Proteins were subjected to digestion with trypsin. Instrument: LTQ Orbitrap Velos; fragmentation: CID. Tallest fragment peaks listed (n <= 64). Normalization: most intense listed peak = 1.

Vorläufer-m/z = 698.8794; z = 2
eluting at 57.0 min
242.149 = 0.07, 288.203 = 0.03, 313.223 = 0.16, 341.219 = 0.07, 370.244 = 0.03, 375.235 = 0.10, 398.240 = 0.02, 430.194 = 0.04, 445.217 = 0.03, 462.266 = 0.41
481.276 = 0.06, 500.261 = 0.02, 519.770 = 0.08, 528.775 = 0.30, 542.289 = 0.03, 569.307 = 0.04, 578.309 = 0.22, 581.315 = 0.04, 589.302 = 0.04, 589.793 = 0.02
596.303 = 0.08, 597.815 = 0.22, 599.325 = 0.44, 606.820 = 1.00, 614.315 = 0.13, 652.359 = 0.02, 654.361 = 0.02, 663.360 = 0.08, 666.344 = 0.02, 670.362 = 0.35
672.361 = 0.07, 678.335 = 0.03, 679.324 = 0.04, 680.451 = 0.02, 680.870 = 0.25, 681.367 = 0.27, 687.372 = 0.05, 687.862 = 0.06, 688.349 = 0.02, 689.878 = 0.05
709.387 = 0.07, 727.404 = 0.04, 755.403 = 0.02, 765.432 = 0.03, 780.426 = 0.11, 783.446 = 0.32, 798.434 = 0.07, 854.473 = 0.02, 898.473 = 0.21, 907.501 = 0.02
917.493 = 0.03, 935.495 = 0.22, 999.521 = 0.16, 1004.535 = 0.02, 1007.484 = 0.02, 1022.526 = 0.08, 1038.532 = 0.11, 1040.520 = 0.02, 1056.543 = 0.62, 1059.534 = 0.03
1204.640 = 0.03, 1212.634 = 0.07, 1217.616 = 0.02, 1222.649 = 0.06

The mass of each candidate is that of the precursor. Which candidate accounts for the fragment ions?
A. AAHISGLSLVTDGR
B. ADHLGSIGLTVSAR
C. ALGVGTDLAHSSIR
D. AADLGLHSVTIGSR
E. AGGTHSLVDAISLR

C, sequence ALGVGTDLAHSSIR. b and y ions matched: 4 for A, 2 for B, 24 for C, 2 for D and 5 for E.

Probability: 0.99
Peak identities: {"b3": 242.149, "y2": 288.203, "a4": 313.223, "b4": 341.219, "a5": 370.244, "y3": 375.235, "b5": 398.240, "y4": 462.266, "b6-H2O": 481.276, "y9(2+)": 500.261, "y10-H2O(2+)": 519.770, "y10(2+)": 528.775, "y11-H2O(2+)": 569.307, "y11(2+)": 578.309, "y5-H2O": 581.315, "b7-H2O": 596.303, "y12-H2O(2+)": 597.815, "y5": 599.325, "y12(2+)": 606.820, "b7": 614.315, "y13-H2O(2+)": 654.361, "y13(2+)": 663.360, "y6": 670.362, "parent-H2O(2+)": 689.878, "b8-H2O": 709.387, "b8": 727.404, "y7-H2O": 765.432, "b9-H2O": 780.426, "y7": 783.446, "b9": 798.434, "y8": 898.473, "a10": 907.501, "b10": 935.495, "y9": 999.521, "b11": 1022.526, "y10-H2O": 1038.532, "y10": 1056.543, "b13-H2O": 1204.640, "y12": 1212.634, "b13": 1222.649}